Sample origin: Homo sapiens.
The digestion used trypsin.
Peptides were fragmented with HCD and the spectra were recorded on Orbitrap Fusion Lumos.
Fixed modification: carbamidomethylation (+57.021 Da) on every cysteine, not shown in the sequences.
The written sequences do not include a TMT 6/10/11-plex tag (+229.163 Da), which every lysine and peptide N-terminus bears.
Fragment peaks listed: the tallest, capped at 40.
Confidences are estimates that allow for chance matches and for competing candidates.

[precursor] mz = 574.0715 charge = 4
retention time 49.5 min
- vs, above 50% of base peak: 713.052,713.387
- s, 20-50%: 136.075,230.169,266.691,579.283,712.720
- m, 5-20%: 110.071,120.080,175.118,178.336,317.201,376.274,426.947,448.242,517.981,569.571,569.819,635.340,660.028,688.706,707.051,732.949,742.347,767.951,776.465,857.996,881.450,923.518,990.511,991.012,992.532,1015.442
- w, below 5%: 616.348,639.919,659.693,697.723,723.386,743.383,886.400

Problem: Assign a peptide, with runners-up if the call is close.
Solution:
1) SMMYSGELKFEKR 0.95

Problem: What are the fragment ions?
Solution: immonium F 120.080, immonium Y 136.075, y1 175.118, whole tag 230.169, y2++ 266.691, b1 317.201, y6+++ 426.947, b2 448.242, y9+++ 517.981, p-H2O++++ 569.571, p-NH3++++ 569.819, b3 579.283, y6++ 639.919, y12+++ 659.693, y12+++ iso1 660.028, b12+++ 707.051, y8++ 732.949, b4 742.347, y9-NH3++ 767.951, y9++ 776.465, y10++ 857.996, b11++ 881.450, b6 886.400, y11++ 923.518, b7 1015.442

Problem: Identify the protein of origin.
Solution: Inosine-5'-monophosphate dehydrogenase 1 (IMPDH1, P20839), residues 481 to 493.

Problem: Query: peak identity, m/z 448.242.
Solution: The peak at m/z 448.242 is b2: the first 2 residues (SM), charge 1+.

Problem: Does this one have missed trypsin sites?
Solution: Uncut after K9 and K12; total 2.